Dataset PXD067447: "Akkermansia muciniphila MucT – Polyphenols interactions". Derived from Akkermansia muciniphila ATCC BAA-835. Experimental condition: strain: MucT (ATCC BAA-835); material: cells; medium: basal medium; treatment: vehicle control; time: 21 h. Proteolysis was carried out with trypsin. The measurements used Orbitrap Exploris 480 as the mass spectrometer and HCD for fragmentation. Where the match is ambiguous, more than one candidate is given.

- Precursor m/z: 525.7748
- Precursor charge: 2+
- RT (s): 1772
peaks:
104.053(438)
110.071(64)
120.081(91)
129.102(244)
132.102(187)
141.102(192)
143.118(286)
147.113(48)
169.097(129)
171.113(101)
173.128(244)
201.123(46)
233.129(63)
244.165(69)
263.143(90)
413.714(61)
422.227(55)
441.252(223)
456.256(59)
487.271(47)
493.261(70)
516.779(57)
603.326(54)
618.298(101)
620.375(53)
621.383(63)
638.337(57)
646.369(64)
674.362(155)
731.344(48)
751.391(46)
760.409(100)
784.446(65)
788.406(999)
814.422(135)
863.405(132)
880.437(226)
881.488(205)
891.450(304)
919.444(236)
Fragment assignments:
- y1 +I, 132.102
- y2 +M, 263.143
- y6, 751.391
- y7 +E, 880.437
- b2 +AV, 171.113
- b4 +ER, 456.256
- b5 +F, 603.326
- b6 +A, 674.362
- b7 +N, 788.406
- b8 +M, 919.444
- y7-17, 863.405
- a2, 143.118
- a6, 646.369
- a7, 760.409
- a8, 891.450
- imm M, 104.053
- imm F, 120.081
Match: AVERFANMI
Reliability: 0.99
Theoretical neutral mass: 1049.5328 Da | Precursor error: +2.1 ppm | Cleavages seen: 7 of 8 | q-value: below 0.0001 | Source protein: Metal-sensitive transcriptional repressor (Amuc_1838, B2UN44) | Organism: Akkermansia muciniphila | Residues whose order the peaks leave open: A1-V2